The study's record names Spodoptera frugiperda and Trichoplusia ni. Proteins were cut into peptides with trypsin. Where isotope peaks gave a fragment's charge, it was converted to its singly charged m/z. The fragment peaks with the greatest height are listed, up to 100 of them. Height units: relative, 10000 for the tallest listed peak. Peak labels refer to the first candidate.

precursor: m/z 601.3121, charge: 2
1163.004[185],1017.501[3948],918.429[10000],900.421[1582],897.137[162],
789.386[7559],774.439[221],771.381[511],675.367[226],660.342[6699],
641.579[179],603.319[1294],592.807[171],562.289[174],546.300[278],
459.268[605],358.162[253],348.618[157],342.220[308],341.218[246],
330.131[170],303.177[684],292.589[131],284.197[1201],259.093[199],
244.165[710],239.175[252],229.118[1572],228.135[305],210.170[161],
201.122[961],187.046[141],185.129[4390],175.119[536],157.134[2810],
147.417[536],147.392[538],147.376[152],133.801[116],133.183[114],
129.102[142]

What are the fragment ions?
* 175.119 = y1 +R
* 303.177 = y3 +GA
* 459.268 = y5 +GV
* 546.300 = y6 +S
* 603.319 = y7 +G
* 660.342 = y8 +G
* 789.386 = y9 +E
* 918.429 = y10 +E
* 1017.501 = y11 +V
* 185.129 = b2 +AL
* 284.197 = b3 +V
* 771.381 = y9-H2O
* 900.421 = y10-H2O
* 157.134 = a2
* 201.122 = internal-VE-CO
* 228.135 = internal-VGA
* 229.118 = internal-VE
* 259.093 = internal-EE
* 358.162 = internal-VEE

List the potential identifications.
1. ALVEEGGSGVGAR | firm

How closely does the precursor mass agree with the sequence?
Theoretical m/z = 601.3122, thus error = -0.2 ppm.

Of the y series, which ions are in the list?
y1, y3, y5, y6, y7, y8, y9, y10 and y11.

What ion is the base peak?
m/z 918.429 represents y10, namely the last 10 residues (EEGGSGVGAR), charge 1+.